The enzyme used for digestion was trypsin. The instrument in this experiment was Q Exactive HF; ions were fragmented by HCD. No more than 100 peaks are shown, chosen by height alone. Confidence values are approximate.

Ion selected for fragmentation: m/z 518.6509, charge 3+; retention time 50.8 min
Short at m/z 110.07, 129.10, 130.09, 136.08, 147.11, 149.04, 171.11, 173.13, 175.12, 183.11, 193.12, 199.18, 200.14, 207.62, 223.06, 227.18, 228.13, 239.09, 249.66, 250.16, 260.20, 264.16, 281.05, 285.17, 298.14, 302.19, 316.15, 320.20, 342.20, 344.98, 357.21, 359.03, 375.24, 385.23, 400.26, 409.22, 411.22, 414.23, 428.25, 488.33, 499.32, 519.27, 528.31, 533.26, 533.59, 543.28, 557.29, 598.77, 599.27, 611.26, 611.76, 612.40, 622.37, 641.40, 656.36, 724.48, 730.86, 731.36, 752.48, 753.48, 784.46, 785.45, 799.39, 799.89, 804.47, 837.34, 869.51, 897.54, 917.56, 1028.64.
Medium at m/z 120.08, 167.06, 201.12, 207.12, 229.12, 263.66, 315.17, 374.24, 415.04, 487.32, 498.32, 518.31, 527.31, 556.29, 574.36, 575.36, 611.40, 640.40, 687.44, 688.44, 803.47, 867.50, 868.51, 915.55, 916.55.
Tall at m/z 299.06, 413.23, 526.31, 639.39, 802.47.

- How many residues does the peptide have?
  The peptide has 13 residues.

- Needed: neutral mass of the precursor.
  (m/z − 1.00728) × 3 = 1552.931 Da.

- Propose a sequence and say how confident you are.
  RQQLLIDLSLNLK, firm, 99%

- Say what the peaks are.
  147.11 y1; 260.20 y2; 374.24 y3; 487.32 y4; 574.36 y5; 687.44 y6; 802.47 y7; 915.55 y8; 1028.64 y9; 285.17 b2; 413.23 b3; 207.12 b3++; 526.31 b4; 263.66 b4++; 639.39 b5; 320.20 b5++; 752.48 b6; 867.50 b7; 129.10 y1-H2O; 130.09 y1-NH3; 357.21 y3-NH3; 784.46 y7-H2O; 897.54 y8-H2O; 622.37 b5-NH3; 385.23 a3; 498.32 a4; 611.40 a5; 724.48 a6; 173.13 internal LS-CO; 183.11 internal LS-H2O; 199.18 internal LL-CO; 200.14 internal LN-CO; 201.12 internal LS; 227.18 internal LL; 228.13 internal LN; 229.12 internal ID; 298.14 internal DLS-H2O; 315.17 internal SLN; 316.15 internal DLS; 342.20 internal LID; 428.25 internal LSLN; 207.62 b3++ isotope; 264.16 b4++ isotope; 375.24 y3 isotope; 414.23 b3 isotope; 488.33 y4 isotope; 499.32 a4 isotope; 527.31 b4 isotope; 528.31 b4 2nd isotope; 575.36 y5 isotope; 612.40 a5 isotope; 640.40 b5 isotope; 641.40 b5 2nd isotope; 688.44 y6 isotope; 753.48 b6 isotope; 785.45 y7-H2O isotope; 803.47 y7 isotope; 804.47 y7 2nd isotope; 868.51 b7 isotope; 869.51 b7 2nd isotope; 916.55 y8 isotope; 917.56 y8 2nd isotope

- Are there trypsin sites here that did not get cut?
  1 altogether: after R1.

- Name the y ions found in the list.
  y1, y2, y3, y4, y5, y6, y7, y8 and y9.